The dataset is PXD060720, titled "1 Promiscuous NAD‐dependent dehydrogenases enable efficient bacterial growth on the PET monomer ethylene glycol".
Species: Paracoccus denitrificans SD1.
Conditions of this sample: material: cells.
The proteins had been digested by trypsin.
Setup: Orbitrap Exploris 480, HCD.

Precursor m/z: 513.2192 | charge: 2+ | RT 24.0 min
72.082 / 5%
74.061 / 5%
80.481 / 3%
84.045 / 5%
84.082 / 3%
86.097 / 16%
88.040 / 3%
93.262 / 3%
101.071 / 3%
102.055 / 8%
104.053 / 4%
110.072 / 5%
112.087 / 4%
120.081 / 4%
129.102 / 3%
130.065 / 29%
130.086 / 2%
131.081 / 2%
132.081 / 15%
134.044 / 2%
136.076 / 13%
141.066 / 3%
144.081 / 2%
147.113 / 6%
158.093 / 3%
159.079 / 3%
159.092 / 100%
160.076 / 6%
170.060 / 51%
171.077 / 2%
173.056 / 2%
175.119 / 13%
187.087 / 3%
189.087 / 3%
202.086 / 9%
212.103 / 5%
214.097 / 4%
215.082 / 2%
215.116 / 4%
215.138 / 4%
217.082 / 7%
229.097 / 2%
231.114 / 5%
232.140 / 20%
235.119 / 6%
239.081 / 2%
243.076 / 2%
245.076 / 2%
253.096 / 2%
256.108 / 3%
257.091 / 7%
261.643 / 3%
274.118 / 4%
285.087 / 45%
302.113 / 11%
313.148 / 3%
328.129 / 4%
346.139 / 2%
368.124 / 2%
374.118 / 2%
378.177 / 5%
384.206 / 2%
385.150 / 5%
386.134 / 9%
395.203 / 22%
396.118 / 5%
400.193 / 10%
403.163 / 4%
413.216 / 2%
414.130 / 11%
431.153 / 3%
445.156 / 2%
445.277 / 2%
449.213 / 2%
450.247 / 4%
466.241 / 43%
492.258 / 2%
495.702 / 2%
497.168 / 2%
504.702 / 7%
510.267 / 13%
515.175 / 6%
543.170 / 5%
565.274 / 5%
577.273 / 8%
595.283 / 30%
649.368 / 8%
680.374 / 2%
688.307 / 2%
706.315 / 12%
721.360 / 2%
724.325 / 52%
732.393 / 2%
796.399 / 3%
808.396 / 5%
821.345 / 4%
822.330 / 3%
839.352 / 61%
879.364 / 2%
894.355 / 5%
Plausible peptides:
  WDEEAYGR (0.99)
Elemental formula: C45H60N12O16; Calculated monoisotopic mass: 1024.4250 Da; Matched intensity: 53%; Protein match: Aminopeptidase N (Pden_4053, A1B9C5); Residues: 225-232; Species: Paracoccus denitrificans; Neutral mass: 1024.424 Da; Order not shown by the fragments: none
Interpreted peaks: {"84.045": "immonium E-H2O", "88.040": "immonium D", "102.055": "immonium E", "112.087": "immonium R-NH3", "136.076": "immonium Y", "158.093": "y1-NH3", "159.092": "immonium W", "175.119": "y1", "215.116": "y2-NH3", "217.082": "int(DE-CO)", "232.140": "y2", "245.076": "int(DE)", "274.118": "a2", "302.113": "b2", "374.118": "int(DEE)", "378.177": "y3-NH3", "395.203": "y3", "403.163": "a3", "431.153": "b3", "445.156": "int(DEEA)", "449.213": "y4-NH3", "466.241": "y4", "504.702": "parent-NH3++", "577.273": "y5-H2O", "595.283": "y5", "706.315": "y6-H2O", "724.325": "y6", "821.345": "y7-H2O", "822.330": "y7-NH3", "839.352": "y7"}